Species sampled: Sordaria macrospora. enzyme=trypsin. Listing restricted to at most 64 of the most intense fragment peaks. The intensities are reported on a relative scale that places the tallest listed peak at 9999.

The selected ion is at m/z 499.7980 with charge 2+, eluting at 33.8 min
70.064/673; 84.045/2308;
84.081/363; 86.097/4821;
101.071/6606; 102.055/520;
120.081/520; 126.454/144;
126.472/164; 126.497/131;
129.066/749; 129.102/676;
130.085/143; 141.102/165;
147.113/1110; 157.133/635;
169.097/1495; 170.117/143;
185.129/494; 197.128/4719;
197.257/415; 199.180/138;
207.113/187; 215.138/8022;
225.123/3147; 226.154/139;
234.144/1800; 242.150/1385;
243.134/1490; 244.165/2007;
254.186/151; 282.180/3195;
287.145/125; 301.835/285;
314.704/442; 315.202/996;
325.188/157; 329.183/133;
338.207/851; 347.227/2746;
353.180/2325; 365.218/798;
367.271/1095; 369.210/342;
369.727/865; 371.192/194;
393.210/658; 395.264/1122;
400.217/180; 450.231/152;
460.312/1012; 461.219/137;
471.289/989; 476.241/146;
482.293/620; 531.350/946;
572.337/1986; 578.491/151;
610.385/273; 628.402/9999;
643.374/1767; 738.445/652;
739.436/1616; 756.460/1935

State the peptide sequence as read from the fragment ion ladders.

The precursor at m/z 499.7980 with charge 2+ has a neutral mass of 997.581 Da.

y-ion ladder, read starting at the C-terminus, from H2O plus a proton (19.018):
y1 147.113: +128.095 = K
y2 234.144: +87.031 = S
y3 347.227: +113.083 = L/I
y4 460.312: +113.085 = L/I
y5 531.350: +71.038 = A
y6 628.402: +97.052 = P
y7 756.460: +128.058 = Q
Beyond the last y ion, up to the whole peptide (MH+): 242.13 = possibly E + L/I, or K + N

We read the b series from the N-terminus, starting from a proton (1.007):
b2 243.134: +242.127 = possibly E + L/I, or K + N
b3 371.192: +128.058 = Q

From these steps alone: <gap 242.127>QPALLSK. L is written for L/I.

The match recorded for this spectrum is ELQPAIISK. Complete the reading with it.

The gap of 242.127 is EL, calculated 242.127.
Whole peptide: calculated 997.581 Da, measured 997.581.

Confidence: firm
Annotated peaks: 70.064 imm(P), 84.045 imm(E-H2O), 84.081 imm(K-NH3), 86.097 imm(L/I), 101.071 imm(Q), 102.055 a1, 129.102 y1-H2O, 130.085 y1-NH3, 141.102 internal-PA-CO, 147.113 y1, 157.133 internal-AI-CO, 169.097 internal-PA, 185.129 internal-AI, 215.138 a2, 225.123 b2-H2O, 234.144 y2, 242.150 internal-LQ, 243.134 b2, 282.180 internal-PAI, 314.704 y6 2+, 347.227 y3, 353.180 b3-H2O, 369.727 y7-H2O 2+, 371.192 b3, 395.264 internal-PAII, 450.231 b4-H2O, 460.312 y4, 482.293 internal-PAIIS, 531.350 y5, 610.385 y6-H2O, 628.402 y6, 738.445 y7-H2O, 739.436 y7-NH3, 756.460 y7
Another precursor seems to contribute: EILATGVAPK (2+), giving 244.165 y2, 315.202 y3, 471.289 y5, 572.337 y6, 643.374 y7